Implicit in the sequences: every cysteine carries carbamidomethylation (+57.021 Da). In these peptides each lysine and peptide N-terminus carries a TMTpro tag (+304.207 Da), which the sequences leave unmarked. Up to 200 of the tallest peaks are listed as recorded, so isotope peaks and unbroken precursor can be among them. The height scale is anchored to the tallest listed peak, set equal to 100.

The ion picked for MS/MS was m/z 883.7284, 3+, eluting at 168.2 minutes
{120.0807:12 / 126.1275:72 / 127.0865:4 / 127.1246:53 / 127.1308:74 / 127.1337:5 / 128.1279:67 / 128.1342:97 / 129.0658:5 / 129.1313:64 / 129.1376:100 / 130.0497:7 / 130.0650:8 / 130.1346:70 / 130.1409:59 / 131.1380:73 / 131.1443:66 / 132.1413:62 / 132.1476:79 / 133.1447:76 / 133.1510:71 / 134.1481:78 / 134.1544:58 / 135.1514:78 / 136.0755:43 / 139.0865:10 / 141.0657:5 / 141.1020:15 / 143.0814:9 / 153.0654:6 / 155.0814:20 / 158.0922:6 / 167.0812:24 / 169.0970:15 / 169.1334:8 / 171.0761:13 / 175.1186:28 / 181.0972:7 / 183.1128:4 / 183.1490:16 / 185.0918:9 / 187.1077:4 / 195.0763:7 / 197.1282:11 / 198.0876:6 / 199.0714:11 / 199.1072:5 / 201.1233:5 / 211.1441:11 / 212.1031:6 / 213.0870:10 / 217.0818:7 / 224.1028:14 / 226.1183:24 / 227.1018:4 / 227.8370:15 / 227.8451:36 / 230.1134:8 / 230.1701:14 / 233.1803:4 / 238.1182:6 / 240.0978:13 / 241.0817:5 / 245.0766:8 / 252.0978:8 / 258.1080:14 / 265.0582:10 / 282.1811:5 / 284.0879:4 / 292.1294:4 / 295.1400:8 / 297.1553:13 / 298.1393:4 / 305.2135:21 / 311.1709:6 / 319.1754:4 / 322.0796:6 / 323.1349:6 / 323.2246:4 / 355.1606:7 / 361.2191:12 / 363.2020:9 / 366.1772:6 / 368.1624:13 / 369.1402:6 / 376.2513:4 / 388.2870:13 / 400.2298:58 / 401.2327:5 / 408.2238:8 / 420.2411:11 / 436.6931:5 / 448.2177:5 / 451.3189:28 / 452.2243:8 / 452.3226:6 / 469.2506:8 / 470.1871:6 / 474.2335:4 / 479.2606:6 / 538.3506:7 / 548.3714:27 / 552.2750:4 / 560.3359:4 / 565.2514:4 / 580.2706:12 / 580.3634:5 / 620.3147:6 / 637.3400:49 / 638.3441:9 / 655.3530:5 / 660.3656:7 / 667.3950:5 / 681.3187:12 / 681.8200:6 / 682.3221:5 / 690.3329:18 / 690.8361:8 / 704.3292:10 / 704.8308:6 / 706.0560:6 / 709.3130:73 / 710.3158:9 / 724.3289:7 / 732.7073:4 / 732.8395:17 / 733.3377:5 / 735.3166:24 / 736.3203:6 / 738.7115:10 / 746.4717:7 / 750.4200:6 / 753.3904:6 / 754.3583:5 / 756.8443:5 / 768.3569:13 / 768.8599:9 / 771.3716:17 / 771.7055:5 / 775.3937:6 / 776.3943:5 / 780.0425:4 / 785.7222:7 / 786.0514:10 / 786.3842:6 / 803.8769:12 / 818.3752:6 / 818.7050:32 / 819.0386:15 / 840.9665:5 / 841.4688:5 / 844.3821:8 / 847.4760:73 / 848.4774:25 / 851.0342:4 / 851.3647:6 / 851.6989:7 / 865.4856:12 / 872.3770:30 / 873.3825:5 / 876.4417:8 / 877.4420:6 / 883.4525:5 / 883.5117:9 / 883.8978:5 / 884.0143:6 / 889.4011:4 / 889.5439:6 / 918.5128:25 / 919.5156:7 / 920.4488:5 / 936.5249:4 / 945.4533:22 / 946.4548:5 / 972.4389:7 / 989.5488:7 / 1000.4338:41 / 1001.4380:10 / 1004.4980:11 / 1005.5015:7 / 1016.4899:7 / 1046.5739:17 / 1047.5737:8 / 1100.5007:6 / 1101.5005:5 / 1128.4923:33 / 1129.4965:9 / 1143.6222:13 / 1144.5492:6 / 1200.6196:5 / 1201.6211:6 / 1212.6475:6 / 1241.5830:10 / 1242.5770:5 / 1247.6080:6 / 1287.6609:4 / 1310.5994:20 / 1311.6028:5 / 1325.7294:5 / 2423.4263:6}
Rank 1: DCEYQQIS(+79.97)PGAAPLPAS(+79.97)PGAR - 99%
Mods: phosphorylation on S8 and phosphorylation on S17
Molecular formula: C101[13C]7H172N28[15N]2O41P2S
Precursor mass error: -1.3 ppm
Matched intensity: 70%
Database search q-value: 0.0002
From protein: Palmitoyltransferase ZDHHC18 (ZDHHC18, Q9NUE0)
Precursor neutral mass: 2648.163 Da
Residues whose order the peaks leave open: S8-P9, G10-A11, P13-L14, P15-S17, P18-A20
Assigned peaks: y1 = 175.1186 | y4 = 400.2298 | y7 = 735.3166 | y7++ = 368.1624 | y9 = 945.4533 | y10 = 1016.4899 | y12 = 1144.5492 | y17++ = 889.4011 | b1 = 420.2411 | b2 = 580.2706 | b3 = 709.3130 | b4 = 872.3770 | b5 = 1000.4338 | b6 = 1128.4923 | b7 = 1241.5830 | y1-NH3 = 158.0922 | y5-H3PO4 = 469.2506 | y7-H3PO4 = 637.3400 | y7-H3PO4++ = 319.1754 | y8-H3PO4 = 750.4200 | y9-H3PO4 = 847.4760 | y10-H3PO4 = 918.5128 | y11-H3PO4 = 989.5488 | y12-H3PO4 = 1046.5739 | y13-H3PO4 = 1143.6222 | b8-H3PO4 = 1310.5994 | a2 = 552.2750 | a3 = 681.3187 | a4 = 844.3821 | a5 = 972.4389 | a6 = 1100.5007 | internal PG-CO = 127.0865 | internal GA = 129.0658 | internal AP-CO = 141.1020 | internal AA = 143.0814 | internal PG = 155.0814 | internal AP = 169.0970 | internal PL-CO = 183.1490 | internal PL = 211.1441 | internal PGA = 226.1183 | internal S(+79.97)P = 265.0582 | internal APL = 282.1811 | internal YQ = 292.1294 | internal PGAA = 297.1553 | internal S(+79.97)PG = 322.0796 | imm(Y) = 136.0755 | tag ion = 305.2135 | reporter ion = 126.1275 | reporter ion = 127.1246 | reporter ion = 127.1308 | reporter ion = 127.1337 | reporter ion = 128.1279 | reporter ion = 128.1342 | reporter ion = 129.1313 | reporter ion = 129.1376 | reporter ion = 130.1346 | reporter ion = 130.1409 | reporter ion = 131.1380 | reporter ion = 131.1443 | reporter ion = 132.1413 | reporter ion = 132.1476 | reporter ion = 133.1447 | reporter ion = 133.1510 | reporter ion = 134.1481 | reporter ion = 134.1544 | reporter ion = 135.1514 | y4 isotope = 401.2327 | y7-H3PO4 isotope = 638.3441 | a3 isotope = 682.3221 | b3 isotope = 710.3158 | y7 isotope = 736.3203 | y9-H3PO4 isotope = 848.4774 | b4 isotope = 873.3825 | y10-H3PO4 isotope = 919.5156 | y9 isotope = 946.4548 | b5 isotope = 1001.4380 | y12-H3PO4 isotope = 1047.5737 | a6 isotope = 1101.5005 | b6 isotope = 1129.4965 | b7 isotope = 1242.5770 | b8-H3PO4 isotope = 1311.6028

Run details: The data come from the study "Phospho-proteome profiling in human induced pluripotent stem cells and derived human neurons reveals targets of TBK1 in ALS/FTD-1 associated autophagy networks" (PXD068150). Organism: Homo sapiens. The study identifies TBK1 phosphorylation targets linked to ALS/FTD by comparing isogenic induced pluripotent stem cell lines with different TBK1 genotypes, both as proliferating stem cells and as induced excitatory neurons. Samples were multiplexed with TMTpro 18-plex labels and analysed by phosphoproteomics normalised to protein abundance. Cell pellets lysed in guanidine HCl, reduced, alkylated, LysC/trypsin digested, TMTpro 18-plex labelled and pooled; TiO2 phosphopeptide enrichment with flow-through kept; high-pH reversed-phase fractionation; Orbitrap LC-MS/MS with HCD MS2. Sample conditions: method: TMTpro 18-plex, Orbitrap HCD MS2. The proteins had been digested by trypsin. Fragmented by HCD.